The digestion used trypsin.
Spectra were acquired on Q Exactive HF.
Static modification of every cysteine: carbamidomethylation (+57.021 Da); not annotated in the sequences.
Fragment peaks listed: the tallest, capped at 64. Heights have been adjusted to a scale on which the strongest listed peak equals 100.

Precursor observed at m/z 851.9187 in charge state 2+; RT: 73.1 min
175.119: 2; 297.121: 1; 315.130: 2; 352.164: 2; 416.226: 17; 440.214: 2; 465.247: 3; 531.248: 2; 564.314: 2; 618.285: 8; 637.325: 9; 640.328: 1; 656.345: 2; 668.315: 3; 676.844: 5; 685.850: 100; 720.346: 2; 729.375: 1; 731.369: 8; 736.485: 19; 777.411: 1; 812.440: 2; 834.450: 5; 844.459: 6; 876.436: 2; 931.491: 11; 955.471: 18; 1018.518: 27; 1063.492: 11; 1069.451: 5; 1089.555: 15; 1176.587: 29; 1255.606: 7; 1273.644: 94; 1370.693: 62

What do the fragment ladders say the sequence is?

Neutral precursor mass: 1701.823 Da, from m/z 851.9187 at charge 2+.

y fragments, read from the C-terminus, starting with one water and one proton (19.018):
y1 175.119: +156.101 = R
y 416.226: +241.107 = a stretch of undetermined residues
y 531.248: +115.022 = D
y 618.285: +87.037 = S
y 731.369: +113.084 = L/I
y 844.459: +113.090 = L/I
y 931.491: +87.032 = S
y 1018.518: +87.027 = S
y 1089.555: +71.037 = A
y 1176.587: +87.032 = S
y 1273.644: +97.057 = P
y 1370.693: +97.049 = P
How far from the last y ion to MH+? 332.14 = a stretch of undetermined residues

Result: (332.14 Da)PPSASSLLSD(241.107 Da)R, incomplete where a mass is shown. I and L are not distinguished.

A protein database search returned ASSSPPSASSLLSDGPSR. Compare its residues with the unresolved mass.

ASSS weighs 332.133, for the gap of 332.14.
GPS weighs 241.106, for the gap of 241.107.
Its calculated mass is 1701.817 Da, and the precursor gives 1701.823.

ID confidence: 0.99
Annotation: 175.119: y1; 315.130: b4-H2O; 416.226: y4; 440.214: int. PPSAS; 531.248: y5; 618.285: y6; 637.325: y13^2; 676.844: y14-H2O^2; 685.850: y14^2; 731.369: y7; 844.459: y8; 931.491: y9; 1018.518: y10; 1089.555: y11; 1176.587: y12; 1273.644: y13; 1370.693: y14